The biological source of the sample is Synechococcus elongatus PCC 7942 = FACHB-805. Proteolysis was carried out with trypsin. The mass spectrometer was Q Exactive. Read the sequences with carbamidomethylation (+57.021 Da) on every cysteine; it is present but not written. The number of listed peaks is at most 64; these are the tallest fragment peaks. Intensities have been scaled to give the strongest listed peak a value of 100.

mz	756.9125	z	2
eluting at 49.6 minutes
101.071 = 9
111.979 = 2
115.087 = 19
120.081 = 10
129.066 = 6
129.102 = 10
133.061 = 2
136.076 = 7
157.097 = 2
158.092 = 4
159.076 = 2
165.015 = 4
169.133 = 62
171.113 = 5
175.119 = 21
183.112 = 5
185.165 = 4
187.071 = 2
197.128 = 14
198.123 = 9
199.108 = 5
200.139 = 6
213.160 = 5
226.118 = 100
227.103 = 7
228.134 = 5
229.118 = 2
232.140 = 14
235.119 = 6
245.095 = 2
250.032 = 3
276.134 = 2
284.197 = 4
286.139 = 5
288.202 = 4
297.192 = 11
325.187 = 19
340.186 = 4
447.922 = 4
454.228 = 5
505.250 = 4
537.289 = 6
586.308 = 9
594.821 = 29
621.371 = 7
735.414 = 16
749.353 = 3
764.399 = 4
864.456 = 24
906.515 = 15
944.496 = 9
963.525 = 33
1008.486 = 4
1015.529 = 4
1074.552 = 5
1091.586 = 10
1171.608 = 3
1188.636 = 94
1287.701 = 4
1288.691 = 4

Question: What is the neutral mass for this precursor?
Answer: From (m/z − 1.00728) × 2 we get 1511.810 Da.

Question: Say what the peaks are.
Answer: 175.119 y1, 288.202 y2, 621.371 y5, 735.414 y6, 864.456 y7, 963.525 y8, 1091.586 y9, 1188.636 y10, 594.821 y10 2+, 1287.701 y11, 129.066 b2, 226.118 b3, 325.187 b4, 158.092 y1-NH3, 1074.552 y9-NH3, 537.289 y9-H2O 2+, 1171.608 y10-NH3, 586.308 y10-NH3 2+, 101.071 a2, 198.123 a3, 297.192 a4, 169.133 internal-PV-CO, 197.128 internal-PV, 200.139 internal-QV-CO, 228.134 internal-QV, 229.118 internal-VE, 454.228 internal-PQVE, 136.076 immonium Y

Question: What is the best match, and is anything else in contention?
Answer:
- GAPVPQVENGYLLR - 99%

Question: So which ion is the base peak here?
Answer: The ion at m/z 226.118 is b3, corresponding to the first 3 residues (GAP), charge 1+.

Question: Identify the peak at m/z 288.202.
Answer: The peak at m/z 288.202 is y2: the last 2 residues (LR), charge 1+.

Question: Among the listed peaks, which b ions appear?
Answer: b2, b3 and b4.